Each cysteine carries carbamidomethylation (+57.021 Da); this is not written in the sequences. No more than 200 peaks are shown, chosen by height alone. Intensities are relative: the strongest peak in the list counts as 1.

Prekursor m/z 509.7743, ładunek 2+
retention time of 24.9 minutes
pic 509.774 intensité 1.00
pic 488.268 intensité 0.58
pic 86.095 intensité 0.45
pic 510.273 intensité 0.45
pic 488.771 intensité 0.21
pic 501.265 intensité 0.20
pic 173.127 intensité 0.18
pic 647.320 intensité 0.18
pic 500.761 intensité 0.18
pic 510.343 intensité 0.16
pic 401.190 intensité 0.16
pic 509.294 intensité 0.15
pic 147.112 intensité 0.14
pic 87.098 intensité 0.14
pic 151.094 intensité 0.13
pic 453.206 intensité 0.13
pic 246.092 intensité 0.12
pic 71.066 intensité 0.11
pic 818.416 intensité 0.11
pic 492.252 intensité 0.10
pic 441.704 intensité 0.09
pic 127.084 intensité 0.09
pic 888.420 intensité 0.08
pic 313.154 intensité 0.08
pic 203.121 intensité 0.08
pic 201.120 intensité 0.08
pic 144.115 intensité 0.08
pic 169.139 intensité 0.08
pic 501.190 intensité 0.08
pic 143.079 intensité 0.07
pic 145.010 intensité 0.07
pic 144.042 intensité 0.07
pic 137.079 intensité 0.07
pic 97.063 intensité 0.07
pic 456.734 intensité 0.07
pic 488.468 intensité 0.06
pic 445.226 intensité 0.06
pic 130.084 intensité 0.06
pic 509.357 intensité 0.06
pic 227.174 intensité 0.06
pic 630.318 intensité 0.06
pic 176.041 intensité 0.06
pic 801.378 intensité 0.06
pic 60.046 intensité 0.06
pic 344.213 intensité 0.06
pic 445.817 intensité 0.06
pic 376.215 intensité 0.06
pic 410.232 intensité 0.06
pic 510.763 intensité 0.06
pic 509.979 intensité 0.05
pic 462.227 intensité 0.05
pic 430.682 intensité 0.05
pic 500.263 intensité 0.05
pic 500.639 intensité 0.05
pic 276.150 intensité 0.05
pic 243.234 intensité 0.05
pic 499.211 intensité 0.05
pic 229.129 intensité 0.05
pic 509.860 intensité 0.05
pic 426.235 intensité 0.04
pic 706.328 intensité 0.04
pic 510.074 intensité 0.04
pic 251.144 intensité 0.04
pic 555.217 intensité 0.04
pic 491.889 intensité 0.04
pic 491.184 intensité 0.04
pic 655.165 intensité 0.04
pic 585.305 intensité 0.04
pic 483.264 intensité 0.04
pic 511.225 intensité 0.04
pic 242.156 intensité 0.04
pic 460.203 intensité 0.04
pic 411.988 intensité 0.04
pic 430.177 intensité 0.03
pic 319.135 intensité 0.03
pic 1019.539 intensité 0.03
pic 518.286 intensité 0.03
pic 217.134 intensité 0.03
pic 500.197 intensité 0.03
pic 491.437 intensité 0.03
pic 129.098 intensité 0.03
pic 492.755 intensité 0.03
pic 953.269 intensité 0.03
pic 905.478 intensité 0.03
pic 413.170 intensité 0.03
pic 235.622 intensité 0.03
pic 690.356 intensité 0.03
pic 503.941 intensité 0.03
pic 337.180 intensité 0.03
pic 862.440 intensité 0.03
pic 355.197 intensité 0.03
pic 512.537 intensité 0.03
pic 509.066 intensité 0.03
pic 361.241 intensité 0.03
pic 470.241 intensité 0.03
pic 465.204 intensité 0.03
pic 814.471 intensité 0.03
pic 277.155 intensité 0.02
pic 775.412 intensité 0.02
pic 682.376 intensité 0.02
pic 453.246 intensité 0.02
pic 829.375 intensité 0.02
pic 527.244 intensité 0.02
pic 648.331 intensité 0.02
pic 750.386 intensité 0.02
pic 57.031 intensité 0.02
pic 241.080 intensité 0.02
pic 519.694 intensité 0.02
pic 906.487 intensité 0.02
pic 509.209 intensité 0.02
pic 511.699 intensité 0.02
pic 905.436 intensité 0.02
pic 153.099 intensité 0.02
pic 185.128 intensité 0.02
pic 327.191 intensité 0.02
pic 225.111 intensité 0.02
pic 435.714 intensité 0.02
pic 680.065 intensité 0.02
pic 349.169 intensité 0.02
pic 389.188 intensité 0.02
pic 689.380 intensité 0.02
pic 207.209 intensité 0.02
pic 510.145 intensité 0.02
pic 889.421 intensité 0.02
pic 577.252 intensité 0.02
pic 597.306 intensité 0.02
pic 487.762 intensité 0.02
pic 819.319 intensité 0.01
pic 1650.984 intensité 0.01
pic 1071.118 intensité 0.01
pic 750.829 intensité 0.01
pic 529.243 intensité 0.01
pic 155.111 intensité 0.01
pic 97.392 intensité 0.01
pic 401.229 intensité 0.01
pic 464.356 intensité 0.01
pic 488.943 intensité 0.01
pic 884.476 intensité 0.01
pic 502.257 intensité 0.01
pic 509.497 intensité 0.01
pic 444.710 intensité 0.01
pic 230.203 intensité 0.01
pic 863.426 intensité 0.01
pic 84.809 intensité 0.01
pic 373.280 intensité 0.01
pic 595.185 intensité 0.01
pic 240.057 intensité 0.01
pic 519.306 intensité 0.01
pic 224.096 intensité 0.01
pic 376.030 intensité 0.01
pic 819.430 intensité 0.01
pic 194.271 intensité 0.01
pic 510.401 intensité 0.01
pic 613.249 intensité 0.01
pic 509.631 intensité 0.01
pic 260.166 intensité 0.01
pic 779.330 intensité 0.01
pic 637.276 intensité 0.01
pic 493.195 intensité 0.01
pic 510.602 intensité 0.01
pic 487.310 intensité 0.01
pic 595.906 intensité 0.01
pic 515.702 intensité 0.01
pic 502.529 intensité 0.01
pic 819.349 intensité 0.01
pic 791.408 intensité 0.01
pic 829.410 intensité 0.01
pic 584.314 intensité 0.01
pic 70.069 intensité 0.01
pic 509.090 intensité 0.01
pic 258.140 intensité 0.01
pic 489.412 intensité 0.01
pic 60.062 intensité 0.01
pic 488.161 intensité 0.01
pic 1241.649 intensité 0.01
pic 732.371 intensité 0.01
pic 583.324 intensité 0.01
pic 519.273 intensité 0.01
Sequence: LSK(+43.01)EEIEK
Estimated confidence: 85%
Alternatives: (+43.01)-LSKEEIEK - 5%
The site of the modification is ambiguous.
Modifications: carbamylation on K3; Molecular formula: C43H75N11O17; Monoisotopic mass: 1017.5342 Da; Mass error: -0.2 ppm; Intensity explained: 31%; Bonds covered: 7 of 7; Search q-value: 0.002; From protein: Heat shock 70 kDa protein 4 (L484_026327, W9R5Z5); Order not fixed by the main ion series: none
Fragment assignments under the best match:
86.10  Imm-L/I
130.08  y1-NH3+
147.11  y1+
173.13  a2+
201.12  b2+
258.14  y2-H2O+
276.15  y2+
355.20  b3-NH3+
444.71  y7-NH3++
483.26  b4-H2O+
500.26  y4-H2O+
500.76  precursor-H2O++
501.27  b4+
509.77  precursor++
518.29  y4+
630.32  b5+
647.32  y5+
801.38  y6-NH3+
818.42  y6+
888.42  y7-NH3+
889.42  y7-NH3+ isotope
905.44  y7+

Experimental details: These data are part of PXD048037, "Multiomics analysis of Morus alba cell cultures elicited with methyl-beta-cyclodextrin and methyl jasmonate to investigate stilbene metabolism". Sample organism: Morus alba. Recorded for this sample: material: suspension culture cells; extract: total protein, phenol extraction, tryptic digest. The proteins had been digested by trypsin. Note that the data were acquired on 6550 iFunnel Q-TOF LC/MS with CID fragmentation.